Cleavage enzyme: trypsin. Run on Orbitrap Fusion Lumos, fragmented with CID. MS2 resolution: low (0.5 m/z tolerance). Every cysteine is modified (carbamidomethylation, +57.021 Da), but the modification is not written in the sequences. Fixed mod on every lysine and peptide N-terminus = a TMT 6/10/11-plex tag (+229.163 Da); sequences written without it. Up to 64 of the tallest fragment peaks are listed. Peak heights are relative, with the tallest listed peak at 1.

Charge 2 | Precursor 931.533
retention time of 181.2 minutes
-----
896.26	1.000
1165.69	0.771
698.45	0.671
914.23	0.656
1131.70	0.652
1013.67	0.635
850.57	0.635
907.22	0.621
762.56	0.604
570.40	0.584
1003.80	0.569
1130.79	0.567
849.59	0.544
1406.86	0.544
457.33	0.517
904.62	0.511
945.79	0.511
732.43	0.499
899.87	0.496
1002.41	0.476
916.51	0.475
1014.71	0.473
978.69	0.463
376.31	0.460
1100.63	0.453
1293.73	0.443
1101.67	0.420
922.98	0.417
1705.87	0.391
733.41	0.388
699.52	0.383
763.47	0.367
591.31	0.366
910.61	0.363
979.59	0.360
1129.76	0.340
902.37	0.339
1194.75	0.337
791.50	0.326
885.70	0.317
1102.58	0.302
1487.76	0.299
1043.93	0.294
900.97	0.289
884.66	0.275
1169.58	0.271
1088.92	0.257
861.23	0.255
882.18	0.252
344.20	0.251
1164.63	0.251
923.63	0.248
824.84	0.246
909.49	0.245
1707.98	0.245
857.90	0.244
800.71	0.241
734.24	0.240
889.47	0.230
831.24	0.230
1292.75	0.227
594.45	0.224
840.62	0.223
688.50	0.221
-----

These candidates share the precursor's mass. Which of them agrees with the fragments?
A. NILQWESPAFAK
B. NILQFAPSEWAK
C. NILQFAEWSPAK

Answer: A, NILQWESPAFAK. The number of matched b and y ions is 14 for A, 12 for B and 8 for C.

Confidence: 99%
Fragment assignments: 698.45 is b4, 1013.67 is b6, 762.56 is y5, 570.40 is b3, 849.59 is y6, 457.33 is b2, 1014.71 is b6 isotope, 978.69 is y7, 376.31 is y1, 1100.63 is b7, 699.52 is b4 isotope, 763.47 is y5 isotope, 979.59 is y7 isotope, 884.66 is b5, 344.20 is b1, 1164.63 is y8, 1292.75 is y9, 594.45 is y3